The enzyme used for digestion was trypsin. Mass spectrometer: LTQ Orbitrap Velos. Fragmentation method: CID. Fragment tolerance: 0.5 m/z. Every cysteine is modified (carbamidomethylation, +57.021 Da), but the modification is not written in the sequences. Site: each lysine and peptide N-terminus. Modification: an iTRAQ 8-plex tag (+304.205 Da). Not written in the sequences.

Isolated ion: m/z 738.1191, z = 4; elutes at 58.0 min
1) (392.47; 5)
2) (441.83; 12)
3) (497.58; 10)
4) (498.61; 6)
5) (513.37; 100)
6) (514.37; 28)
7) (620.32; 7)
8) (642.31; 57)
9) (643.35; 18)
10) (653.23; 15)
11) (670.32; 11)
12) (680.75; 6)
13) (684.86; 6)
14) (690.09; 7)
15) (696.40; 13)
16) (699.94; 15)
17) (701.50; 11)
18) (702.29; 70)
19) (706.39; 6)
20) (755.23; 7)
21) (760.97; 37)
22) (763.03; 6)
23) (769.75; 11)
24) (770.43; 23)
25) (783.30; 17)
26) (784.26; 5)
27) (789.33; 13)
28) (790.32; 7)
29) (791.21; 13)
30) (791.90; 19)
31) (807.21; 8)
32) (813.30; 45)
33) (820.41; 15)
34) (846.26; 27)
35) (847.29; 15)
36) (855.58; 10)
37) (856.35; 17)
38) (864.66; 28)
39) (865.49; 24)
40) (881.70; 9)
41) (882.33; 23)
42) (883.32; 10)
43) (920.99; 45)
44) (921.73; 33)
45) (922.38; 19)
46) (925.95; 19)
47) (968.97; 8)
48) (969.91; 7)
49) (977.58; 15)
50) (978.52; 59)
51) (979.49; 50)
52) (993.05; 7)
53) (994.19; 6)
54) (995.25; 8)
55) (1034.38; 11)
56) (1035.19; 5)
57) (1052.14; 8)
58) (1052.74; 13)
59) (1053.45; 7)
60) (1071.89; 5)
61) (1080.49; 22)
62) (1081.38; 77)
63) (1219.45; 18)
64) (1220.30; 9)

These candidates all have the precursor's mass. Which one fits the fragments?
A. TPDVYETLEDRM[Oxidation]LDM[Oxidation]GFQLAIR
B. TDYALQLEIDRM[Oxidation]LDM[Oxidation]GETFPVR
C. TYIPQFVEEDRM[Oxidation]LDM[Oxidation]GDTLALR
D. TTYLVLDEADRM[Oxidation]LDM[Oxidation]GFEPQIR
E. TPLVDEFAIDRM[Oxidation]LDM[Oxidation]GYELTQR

Candidate D, TTYLVLDEADRM[Oxidation]LDM[Oxidation]GFEPQIR.

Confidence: 99%
Annotated peaks: y4+ = 513.37 | y4+ isotope = 514.37 | y5+ = 642.31 | y5+ isotope = 643.35 | b3+ = 670.32 | y11++ = 684.86 | y17+++ = 690.09 | y19+++ = 760.97 | y12++ = 763.03 | b4+ = 783.30 | b4+ isotope = 784.26 | y6+ = 789.33 | y6+ isotope = 790.32 | b11++ = 791.21 | y13++ = 820.41 | y7+ = 846.26 | y7+ isotope = 847.29 | b5+ = 882.33 | b5+ isotope = 883.32 | b13++ = 921.73 | y16-H2O++ = 968.97 | b6-H2O+ or y16++ = 977.58 | y17++ = 1034.38 | b15++ = 1052.74 | b16-H2O++ = 1071.89 | b16++ = 1081.38 | b18++ = 1219.45